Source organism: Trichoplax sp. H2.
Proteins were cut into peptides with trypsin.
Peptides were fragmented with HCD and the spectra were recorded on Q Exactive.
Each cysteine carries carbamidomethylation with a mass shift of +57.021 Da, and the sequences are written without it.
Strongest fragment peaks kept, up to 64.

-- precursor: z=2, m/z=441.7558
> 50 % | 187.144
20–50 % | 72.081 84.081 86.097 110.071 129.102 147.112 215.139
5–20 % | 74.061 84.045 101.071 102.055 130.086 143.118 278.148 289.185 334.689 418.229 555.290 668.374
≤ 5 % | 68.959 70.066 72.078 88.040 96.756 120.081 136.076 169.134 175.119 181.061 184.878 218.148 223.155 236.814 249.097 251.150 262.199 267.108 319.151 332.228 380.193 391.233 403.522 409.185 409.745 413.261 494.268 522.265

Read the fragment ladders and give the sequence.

Since the precursor at m/z 441.7558 has charge 2+, its neutral mass is 881.497 Da.

We read the y series from the C-terminus, starting from water plus a proton (19.018):
y1 147.112: +128.094 = K
y2 218.148: +71.036 = A
y3 289.185: +71.037 = A
y4 418.229: +129.044 = E
y5 555.290: +137.061 = H
y6 668.374: +113.084 = L/I
Intact peptide (MH+) less the final y ion: 214.13 = possibly L/I + T

That gives {214.13}LHEAAK; these steps do not settle the rest. Read L as L or I.

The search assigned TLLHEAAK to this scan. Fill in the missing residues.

214.13 = TL (calculated 214.132)
The peptide's calculated mass is 881.497 Da.

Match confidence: 0.99
Fragment ions:
a1: 74.061
immonium E-H2O: 84.045
immonium K-NH3: 84.081
immonium L/I: 86.097
immonium E: 102.055
immonium H: 110.071
y1-H2O: 129.102
y1-NH3: 130.086
y1: 147.112
a2: 187.144
b2: 215.139
y2: 218.148
internal LH-CO: 223.155
internal HE-H2O: 249.097
internal LH: 251.150
internal HE: 267.108
y5++: 278.148
y3: 289.185
y6++: 334.689
internal LHE: 380.193
y7++: 391.233
internal HEAA: 409.185
y4: 418.229
y5: 555.290
y6: 668.374